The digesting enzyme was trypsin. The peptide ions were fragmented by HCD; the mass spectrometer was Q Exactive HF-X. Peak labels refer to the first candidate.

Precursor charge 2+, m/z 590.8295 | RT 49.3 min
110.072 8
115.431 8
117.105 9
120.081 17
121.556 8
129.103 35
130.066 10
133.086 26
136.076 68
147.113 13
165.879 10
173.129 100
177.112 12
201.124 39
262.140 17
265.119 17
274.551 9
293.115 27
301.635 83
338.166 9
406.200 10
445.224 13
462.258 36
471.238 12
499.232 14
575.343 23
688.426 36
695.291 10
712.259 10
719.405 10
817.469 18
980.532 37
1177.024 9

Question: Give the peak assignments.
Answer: y1 at 147.113, y2 at 262.140, y4 at 462.258, y5 at 575.343, y6 at 688.426, y7 at 817.469, y8 at 980.532, b2 at 201.124, b6 at 719.405, y1-H2O at 129.103, a2 at 173.129, int. YE-CO at 265.119, int. YE at 293.115, int. LYE at 406.200, immonium Y at 136.076

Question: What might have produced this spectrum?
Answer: SLYELISLDK
Confidence: 99%
Also possible: nothing close